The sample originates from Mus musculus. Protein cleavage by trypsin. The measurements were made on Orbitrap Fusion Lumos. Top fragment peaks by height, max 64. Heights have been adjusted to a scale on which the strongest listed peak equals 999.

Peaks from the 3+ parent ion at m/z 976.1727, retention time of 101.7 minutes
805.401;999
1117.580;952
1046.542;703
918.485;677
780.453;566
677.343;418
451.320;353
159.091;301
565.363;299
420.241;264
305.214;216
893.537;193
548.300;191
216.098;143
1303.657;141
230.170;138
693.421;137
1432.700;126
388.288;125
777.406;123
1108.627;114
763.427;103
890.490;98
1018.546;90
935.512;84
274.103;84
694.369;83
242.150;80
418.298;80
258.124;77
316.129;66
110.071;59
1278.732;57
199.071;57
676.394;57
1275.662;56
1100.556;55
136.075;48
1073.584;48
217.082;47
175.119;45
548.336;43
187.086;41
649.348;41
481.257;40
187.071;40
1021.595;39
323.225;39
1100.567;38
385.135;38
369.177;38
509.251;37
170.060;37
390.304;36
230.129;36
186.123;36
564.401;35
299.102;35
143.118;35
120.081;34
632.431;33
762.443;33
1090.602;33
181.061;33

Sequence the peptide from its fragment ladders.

The 3+ precursor ion, m/z 976.1727, has neutral mass 2925.496 Da.

The y-ion series, read from the C-terminus, with a start of 19.018 (water plus a proton):
y1 451.320: +432.302 = K(+304.21)
y2 565.363: +114.043 = N
y3 693.421: +128.058 = Q
y4 780.453: +87.032 = S
y5 893.537: +113.084 = L/I
y6 1021.595: +128.058 = Q
y7 1108.627: +87.032 = S
y9 1278.732: +170.105 = a gap that may be A + V, or G + L/I (this step gives no order)
Remainder from the last y ion to MH+: 1647.77 = an unresolved gap

The b ions, taken from the N-terminus, build up from a proton (1.007):
b1 420.241: +419.234 = D with the terminal +304.21
b2 548.300: +128.059 = Q
b3 677.343: +129.043 = E
b4 805.401: +128.058 = Q
b5 918.485: +113.084 = L/I
b6 1046.542: +128.057 = Q
b7 1117.580: +71.038 = A
b8 1303.657: +186.077 = W
b9 1432.700: +129.043 = E

Between the cleavages of b 1432.700 and y 1278.732, by the precursor mass: 216.08 = a gap that may be D + T, or E + S (this step gives no order)

Putting the steps together: (tmtpro)-DQEQLQAWE<gap 216.08><gap 170.105>SQLSQNK(tmtpro). This is not a full sequence. Leu and Ile weigh the same, so both are written L.

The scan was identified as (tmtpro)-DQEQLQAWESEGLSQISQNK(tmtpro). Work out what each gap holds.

Gap 216.08 -> SE (216.075)
Gap 170.105 -> GL (170.106)
Whole peptide: calculated 2925.497 Da, measured 2925.496.

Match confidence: 99%
Fragment annotation: y1 451.320; y2 565.363; y3 693.421; y4 780.453; y5 893.537; y6 1021.595; y7 1108.627; y9 1278.732; b1 420.241; b2 548.300; b3 677.343; b4 805.401; b5 918.485; b6 1046.542; b7 1117.580; b8 1303.657; b9 1432.700; y2-NH3 548.336; y3-NH3 676.394; y4-H2O 762.443; y4-NH3 763.427; b7-NH3 1100.556; a3 649.348; a4 777.406; a5 890.490; a6 1018.546; a8 1275.662; EG internal 187.071; ES-H2O internal 199.071; SQ internal 216.098; ES internal 217.082; AW-CO internal 230.129; QL internal 242.150; AW internal 258.124; SEG internal 274.103; WE internal 316.129; imm(W) 159.091; cleaved tag 305.214